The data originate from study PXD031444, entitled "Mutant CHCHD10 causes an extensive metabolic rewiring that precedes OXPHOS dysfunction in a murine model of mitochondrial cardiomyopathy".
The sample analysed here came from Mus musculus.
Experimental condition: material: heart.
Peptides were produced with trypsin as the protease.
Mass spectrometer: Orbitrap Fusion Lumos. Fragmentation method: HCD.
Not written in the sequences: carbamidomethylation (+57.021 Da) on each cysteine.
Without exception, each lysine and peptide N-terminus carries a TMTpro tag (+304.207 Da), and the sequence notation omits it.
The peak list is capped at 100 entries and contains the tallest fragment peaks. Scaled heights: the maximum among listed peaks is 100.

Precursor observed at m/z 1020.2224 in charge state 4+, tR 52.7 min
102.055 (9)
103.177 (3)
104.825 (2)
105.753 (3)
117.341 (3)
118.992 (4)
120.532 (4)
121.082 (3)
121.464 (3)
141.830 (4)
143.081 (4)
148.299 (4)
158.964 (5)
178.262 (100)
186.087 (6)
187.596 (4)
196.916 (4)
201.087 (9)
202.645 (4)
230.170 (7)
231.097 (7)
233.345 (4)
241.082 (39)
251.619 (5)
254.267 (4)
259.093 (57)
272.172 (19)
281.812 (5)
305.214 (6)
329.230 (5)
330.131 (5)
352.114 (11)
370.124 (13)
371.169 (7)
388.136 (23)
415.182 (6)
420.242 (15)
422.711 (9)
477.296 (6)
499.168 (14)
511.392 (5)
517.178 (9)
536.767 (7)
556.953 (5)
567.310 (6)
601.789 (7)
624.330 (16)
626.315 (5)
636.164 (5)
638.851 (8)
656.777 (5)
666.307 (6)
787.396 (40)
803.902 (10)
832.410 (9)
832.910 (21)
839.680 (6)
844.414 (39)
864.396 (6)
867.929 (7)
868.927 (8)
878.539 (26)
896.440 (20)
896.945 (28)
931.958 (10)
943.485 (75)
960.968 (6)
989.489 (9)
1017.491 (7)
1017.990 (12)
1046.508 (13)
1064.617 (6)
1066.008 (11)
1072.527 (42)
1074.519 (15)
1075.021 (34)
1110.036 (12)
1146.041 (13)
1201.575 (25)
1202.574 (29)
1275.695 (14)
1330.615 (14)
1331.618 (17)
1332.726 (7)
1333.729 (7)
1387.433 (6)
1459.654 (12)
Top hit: DFGYGVEEEEEEAAAGGGGGAGAGGGCGPGGADSSKPR 99%
Elemental formula: C156[13C]14H259N45[15N]4O65S; Share of listed intensity explained: 58%; Source protein: Ras-related GTP-binding protein C (Rragc, Q99K70); Protein positions: 25-62; Taxon: Mus musculus
Peaks accounted for: b6 (943.485); b7 (1072.527); b4 (787.396); b5 (844.414); y23^2+ 13C (1075.021); b8 13C (1202.574); y17^2+ 13C (896.945); y5 (878.539); b8 (1201.575); EEE internal (388.136); y17^2+ (896.440); y2 (272.172); b9 13C (1331.618); b3 (624.330); b1 (420.242); y23^2+ (1074.519); y10 (1275.695); b9 (1330.615); EEE-H2O internal (370.124); y24^2+ (1110.036); y21^2+ 13C (1017.990); b10 (1459.654); y23-NH3^2+ (1066.008); y14^2+ (803.902); y18^2+ (931.958); EEEE internal (517.178); imm. E (102.055); y15^2+ (832.410); y11 13C (1333.729); y16^2+ (867.929); y21^2+ (1017.491); y11 (1332.726); cleaved tag (305.214); GVEE internal (415.182); y35^4+ (864.396); AGG internal (186.087); b2 (567.310); EEA internal (330.131)